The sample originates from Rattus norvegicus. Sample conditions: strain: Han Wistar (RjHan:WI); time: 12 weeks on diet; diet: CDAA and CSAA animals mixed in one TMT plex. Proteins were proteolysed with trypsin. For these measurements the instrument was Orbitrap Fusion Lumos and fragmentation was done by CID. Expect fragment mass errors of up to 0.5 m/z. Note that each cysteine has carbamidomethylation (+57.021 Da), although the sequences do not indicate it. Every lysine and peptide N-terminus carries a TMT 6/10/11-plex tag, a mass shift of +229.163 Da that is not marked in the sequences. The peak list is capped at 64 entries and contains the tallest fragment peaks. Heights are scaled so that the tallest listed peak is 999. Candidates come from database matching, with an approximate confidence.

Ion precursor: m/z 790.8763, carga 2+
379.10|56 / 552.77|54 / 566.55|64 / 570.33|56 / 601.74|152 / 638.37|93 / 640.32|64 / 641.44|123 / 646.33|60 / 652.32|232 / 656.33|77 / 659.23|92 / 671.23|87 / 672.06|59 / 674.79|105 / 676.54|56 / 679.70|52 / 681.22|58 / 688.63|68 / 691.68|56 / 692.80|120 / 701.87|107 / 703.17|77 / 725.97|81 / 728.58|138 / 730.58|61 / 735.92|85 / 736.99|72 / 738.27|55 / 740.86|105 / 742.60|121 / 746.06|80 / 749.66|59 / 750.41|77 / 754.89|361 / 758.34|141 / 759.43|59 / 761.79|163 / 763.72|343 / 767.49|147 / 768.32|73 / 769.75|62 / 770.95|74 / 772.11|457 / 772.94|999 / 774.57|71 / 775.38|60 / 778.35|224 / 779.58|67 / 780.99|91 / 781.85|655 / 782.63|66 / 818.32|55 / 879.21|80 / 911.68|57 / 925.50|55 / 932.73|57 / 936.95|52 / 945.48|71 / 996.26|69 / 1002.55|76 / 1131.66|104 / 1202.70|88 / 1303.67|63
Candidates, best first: {"LLEADSSGEATGDS": "90%"}
Mods: only the fixed ones
Chemical formula: C61[13C]4H106N15[15N]O29
Monoisotopic mass: 1579.7416 Da
Share of listed intensity explained: 18%
Bond coverage: 7 of 13
Protein match: Thiamine-triphosphatase (Thtpa, Q8CGV7)
Location: 209-222
Organism: Rattus norvegicus
Residues whose order the peaks leave open: L1-E3, D5-S7, G12-S14
Annotation:
mz,ion
379.10,y4
925.50,y10
996.26,y11
656.33,b4
945.48,b7
1002.55,b8
1131.66,b9
1202.70,b10
1303.67,b11
638.37,b4-H2O
781.85,precursor-H2O++